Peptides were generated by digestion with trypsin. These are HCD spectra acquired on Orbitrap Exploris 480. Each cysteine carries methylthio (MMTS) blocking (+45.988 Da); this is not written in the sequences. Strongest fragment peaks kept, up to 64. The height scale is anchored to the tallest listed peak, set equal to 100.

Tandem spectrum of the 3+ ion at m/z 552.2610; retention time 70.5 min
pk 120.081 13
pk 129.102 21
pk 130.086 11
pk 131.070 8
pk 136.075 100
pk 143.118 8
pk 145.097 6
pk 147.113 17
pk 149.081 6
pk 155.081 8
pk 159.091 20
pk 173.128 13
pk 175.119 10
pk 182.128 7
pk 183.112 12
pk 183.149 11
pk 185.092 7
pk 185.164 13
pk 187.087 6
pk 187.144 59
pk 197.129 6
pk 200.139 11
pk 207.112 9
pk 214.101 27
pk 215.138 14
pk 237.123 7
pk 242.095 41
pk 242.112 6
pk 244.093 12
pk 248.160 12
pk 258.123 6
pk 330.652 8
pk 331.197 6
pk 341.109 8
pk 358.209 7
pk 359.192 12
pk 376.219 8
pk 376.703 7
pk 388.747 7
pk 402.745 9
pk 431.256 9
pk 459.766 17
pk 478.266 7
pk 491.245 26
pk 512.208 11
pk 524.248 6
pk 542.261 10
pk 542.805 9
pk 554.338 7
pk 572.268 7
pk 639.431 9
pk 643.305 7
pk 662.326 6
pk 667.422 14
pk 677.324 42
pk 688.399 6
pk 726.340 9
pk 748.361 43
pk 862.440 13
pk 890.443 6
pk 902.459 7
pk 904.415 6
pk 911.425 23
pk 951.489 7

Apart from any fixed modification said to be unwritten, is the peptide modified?
No modification to report.

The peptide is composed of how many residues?
Number of residues: 14.

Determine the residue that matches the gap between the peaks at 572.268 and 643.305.
That is a gap of 71.037, so it matches alanine (A) (residue mass 71.037).

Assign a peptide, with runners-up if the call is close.
TIQDNATYAWDQTK (99%)

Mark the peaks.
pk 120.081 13 [?]
pk 129.102 21 [y1-H2O]
pk 130.086 11 [y1-NH3]
pk 131.070 8 [?]
pk 136.075 100 [imm(Y)]
pk 143.118 8 [?]
pk 145.097 6 [?]
pk 147.113 17 [y1]
pk 149.081 6 [?]
pk 155.081 8 [?]
pk 159.091 20 [imm(W)]
pk 173.128 13 [?]
pk 175.119 10 [?]
pk 182.128 7 [?]
pk 183.112 12 [?]
pk 183.149 11 [?]
pk 185.092 7 [?]
pk 185.164 13 [?]
pk 187.087 6 [?]
pk 187.144 59 [a2]
pk 197.129 6 [b2-H2O]
pk 200.139 11 [?]
pk 207.112 9 [?]
pk 214.101 27 [?]
pk 215.138 14 [b2]
pk 237.123 7 [y4-H2O++]
pk 242.095 41 [?]
pk 242.112 6 [?]
pk 244.093 12 [int(QD)]
pk 248.160 12 [y2]
pk 258.123 6 [int(AW)]
pk 330.652 8 [y5-NH3++]
pk 331.197 6 [?]
pk 341.109 8 [?]
pk 358.209 7 [y3-H2O]
pk 359.192 12 [y3-NH3]
pk 376.219 8 [y3]
pk 376.703 7 [?]
pk 388.747 7 [?]
pk 402.745 9 [?]
pk 431.256 9 [?]
pk 459.766 17 [?]
pk 478.266 7 [?]
pk 491.245 26 [y4]
pk 512.208 11 [?]
pk 524.248 6 [?]
pk 542.261 10 [y9++]
pk 542.805 9 [?]
pk 554.338 7 [?]
pk 572.268 7 [b5]
pk 639.431 9 [?]
pk 643.305 7 [b6]
pk 662.326 6 [?]
pk 667.422 14 [?]
pk 677.324 42 [y5]
pk 688.399 6 [?]
pk 726.340 9 [b7-H2O]
pk 748.361 43 [y6]
pk 862.440 13 [?]
pk 890.443 6 [?]
pk 902.459 7 [?]
pk 904.415 6 [?]
pk 911.425 23 [y7]
pk 951.489 7 [?]